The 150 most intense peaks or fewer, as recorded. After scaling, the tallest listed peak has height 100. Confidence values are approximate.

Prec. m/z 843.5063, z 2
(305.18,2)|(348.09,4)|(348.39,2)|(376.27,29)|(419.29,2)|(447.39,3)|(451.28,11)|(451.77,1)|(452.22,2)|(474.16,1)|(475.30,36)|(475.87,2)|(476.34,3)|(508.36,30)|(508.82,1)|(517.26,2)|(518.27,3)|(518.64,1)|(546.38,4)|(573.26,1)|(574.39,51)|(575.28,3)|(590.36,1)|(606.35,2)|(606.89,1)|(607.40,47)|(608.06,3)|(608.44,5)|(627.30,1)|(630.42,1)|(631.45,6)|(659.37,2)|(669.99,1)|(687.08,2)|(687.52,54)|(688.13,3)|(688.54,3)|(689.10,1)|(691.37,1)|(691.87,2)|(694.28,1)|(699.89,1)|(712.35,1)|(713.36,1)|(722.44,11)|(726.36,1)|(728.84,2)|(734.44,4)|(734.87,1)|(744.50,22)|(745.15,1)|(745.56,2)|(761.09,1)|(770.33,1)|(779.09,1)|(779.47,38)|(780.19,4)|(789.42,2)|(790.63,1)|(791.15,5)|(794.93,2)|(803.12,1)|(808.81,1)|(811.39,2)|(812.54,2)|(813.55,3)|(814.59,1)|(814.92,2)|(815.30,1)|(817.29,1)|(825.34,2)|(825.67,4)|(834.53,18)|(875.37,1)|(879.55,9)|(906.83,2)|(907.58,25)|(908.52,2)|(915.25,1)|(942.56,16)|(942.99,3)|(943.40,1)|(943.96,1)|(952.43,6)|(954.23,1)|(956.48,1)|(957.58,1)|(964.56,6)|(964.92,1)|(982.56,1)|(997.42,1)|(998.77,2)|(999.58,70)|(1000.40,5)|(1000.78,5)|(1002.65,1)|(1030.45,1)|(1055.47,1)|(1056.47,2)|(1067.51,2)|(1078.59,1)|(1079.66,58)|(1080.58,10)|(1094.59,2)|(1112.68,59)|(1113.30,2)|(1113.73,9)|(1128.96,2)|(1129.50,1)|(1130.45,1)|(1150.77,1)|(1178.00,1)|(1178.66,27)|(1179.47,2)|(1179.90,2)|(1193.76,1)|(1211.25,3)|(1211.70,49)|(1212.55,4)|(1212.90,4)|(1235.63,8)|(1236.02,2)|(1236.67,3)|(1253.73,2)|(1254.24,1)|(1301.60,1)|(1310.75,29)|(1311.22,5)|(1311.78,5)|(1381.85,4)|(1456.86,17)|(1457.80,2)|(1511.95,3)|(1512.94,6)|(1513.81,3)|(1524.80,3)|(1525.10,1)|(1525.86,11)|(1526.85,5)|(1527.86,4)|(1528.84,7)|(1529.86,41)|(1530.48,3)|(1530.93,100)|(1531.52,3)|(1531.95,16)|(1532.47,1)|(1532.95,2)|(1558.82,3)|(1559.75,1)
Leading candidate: (tmtpro)-AVVLGYGDVGK(tmtpro) - 99%
Modified residues: a TMTpro tag on the N-terminus and a TMTpro tag on K11
Formula: C65[13C]14H130N14[15N]4O21
Calculated monoisotopic mass: 1685.0009 Da
Explained intensity: 63%
Backbone bonds with an ion: 10 of 10
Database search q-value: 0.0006
Observed mass: 1684.998 Da
Residues whose order the peaks leave open: none
Peak assignments: y1 451.28; y2 508.36; y3 607.40; y4 722.44; y5 779.47; y6 942.56; y7 999.58; y8 1112.68; y9 1211.70; y10 1310.75; b1 376.27; b2 475.30; b3 574.39; b4 687.52; b5 744.50; b6 907.58; b7 964.56; b8 1079.66; b9 1178.66; b10 1235.63; a1 348.39; a2 447.39; a3 546.38; a6 879.55; prec-H2O²⁺ 834.53; b3 isotope 575.28; b6 isotope 908.52; y7 isotope 1000.40; b8 isotope 1080.58; b9 isotope 1179.47; y9 isotope 1212.55

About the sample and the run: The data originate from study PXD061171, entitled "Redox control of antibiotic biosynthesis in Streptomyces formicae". Sample source (organism): Streptomyces formicae. Sample details: material: whole-cell biomass; medium: SFM agar; time: 5 days growth. The digestion used trypsin. Instrument used: Orbitrap Eclipse. Fragmentation used: CID. Fragment m/z values are accurate only to about 0.5.